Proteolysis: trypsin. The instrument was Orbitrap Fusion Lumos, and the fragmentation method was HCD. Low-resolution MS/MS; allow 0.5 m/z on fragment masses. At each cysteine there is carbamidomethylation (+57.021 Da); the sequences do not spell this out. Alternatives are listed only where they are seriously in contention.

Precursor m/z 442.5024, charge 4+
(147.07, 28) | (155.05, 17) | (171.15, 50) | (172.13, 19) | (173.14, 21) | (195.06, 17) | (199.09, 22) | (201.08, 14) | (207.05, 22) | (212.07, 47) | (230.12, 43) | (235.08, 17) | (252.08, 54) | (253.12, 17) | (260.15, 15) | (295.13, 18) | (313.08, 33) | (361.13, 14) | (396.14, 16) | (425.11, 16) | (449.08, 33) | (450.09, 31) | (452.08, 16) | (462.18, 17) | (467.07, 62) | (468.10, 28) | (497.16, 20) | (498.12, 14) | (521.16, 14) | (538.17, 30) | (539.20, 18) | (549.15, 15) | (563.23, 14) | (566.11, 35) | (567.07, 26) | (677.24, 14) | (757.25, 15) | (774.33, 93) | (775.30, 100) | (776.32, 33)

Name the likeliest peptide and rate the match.
HNGTGVVVTKPNTTTLK - almost certain

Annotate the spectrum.
147.07 y1, 155.05 b3++, 235.08 b2-NH3, 252.08 b2, 260.15 y2, 361.13 y3, 449.08 b5-H2O, 462.18 y4, 467.07 b5, 497.16 b10++, 538.17 a6 or y16-H2O+++, 549.15 b6-NH3, 563.23 y5, 566.11 b6, 677.24 y6, 774.33 y7

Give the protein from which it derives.
Uncharacterized protein ORF70 (ORF70, F1D192, Vibrio phage), residues 197 to 213.

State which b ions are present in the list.
b2, b3, b5, b6 and b10.